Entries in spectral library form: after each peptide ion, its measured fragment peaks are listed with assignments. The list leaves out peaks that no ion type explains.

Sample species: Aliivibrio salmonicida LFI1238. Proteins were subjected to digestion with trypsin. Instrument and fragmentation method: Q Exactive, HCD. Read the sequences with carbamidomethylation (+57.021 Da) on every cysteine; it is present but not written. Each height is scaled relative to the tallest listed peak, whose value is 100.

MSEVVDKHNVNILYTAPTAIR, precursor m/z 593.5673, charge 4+
> 171.113 [5] "int PT-CO"
> 175.119 [15] "y1"
> 191.085 [6] "a2"
> 199.108 [3] "int PT"
> 200.139 [16] "int NI-CO"
> 201.069 [4] "b2-H2O"
> 217.082 [6] "int SE"
> 219.080 [7] "b2"
> 228.134 [11] "int NI"
> 252.134 [5] "int TAP-H2O"
> 270.145 [5] "int TAP"
> 271.176 [3] "y2-NH3"
> 279.174 [34] "y5(2+)"
> 316.150 [5] "int SEV"
> 330.112 [13] "b3-H2O"
> 348.122 [12] "b3"
> 359.240 [13] "y3"
> 419.196 [5] "a4"
> 447.191 [8] "b4"
> 460.288 [27] "y4"
> 539.330 [9] "y5-H2O"
> 540.316 [4] "y5-NH3"
> 557.340 [100] "y5"
> 570.282 [4] "b10(2+)"
> 618.785 [3] "b11-NH3(2+)"
> 619.287 [3] "b11-NH3(2+) isotope"
> 627.300 [12] "b11(2+)"
> 628.378 [12] "y6"
> 674.840 [4] "b12-H2O(2+)"
> 675.330 [5] "b12-NH3(2+)"
> 683.842 [16] "b12(2+)"
> 729.425 [13] "y7"
> 740.385 [7] "b13(2+)"
> 874.472 [7] "y8-H2O"
> 892.489 [11] "y8"
Confidence: high, 99%